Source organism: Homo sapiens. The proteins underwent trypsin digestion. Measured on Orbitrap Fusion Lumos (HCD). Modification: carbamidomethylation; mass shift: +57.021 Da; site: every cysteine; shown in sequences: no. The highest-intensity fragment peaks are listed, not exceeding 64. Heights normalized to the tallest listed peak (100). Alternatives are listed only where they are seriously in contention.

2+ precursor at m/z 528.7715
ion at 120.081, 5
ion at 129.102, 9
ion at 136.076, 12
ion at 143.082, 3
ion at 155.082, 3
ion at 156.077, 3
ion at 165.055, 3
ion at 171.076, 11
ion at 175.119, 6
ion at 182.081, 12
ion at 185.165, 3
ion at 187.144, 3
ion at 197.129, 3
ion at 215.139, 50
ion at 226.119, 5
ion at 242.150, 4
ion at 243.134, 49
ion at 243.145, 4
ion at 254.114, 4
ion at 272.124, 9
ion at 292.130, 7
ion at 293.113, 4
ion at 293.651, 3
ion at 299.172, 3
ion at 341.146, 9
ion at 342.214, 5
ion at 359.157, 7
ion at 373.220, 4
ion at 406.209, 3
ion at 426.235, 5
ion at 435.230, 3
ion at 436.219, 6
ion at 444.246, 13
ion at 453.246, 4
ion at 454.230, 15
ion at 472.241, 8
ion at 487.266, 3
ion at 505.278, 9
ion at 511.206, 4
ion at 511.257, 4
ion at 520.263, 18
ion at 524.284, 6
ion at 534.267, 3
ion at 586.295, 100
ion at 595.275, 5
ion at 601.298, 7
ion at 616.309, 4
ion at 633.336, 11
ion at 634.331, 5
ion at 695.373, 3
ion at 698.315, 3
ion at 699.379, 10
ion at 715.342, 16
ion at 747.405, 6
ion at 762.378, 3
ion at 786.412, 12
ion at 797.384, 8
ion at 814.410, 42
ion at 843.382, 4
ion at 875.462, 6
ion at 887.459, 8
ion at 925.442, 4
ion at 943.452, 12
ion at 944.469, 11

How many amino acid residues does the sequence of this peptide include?
8 residues long.

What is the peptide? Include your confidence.
1. LEVNKYQY - firm, 99%

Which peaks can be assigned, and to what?
182.081 is y1, 601.298 is y4, 715.342 is y5, 814.410 is y6, 943.452 is y7, 243.134 is b2, 747.405 is b6, 875.462 is b7, 292.130 is y2-18, 293.113 is y2-17, 698.315 is y5-17, 797.384 is y6-17, 925.442 is y7-18, 215.139 is a2, 520.263 is parent-17^2, 243.145 is internal NK, 342.214 is internal VNK, 406.209 is internal NKY, 505.278 is internal VNKY, 534.267 is internal NKYQ, 136.076 is imm. Y

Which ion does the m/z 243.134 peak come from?
m/z 243.134 is labelled b2, which refers to the first 2 residues (LE), charge 1+.

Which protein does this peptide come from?
Metalloproteinase inhibitor 3 (TIMP3, P35625), residues 95 to 102.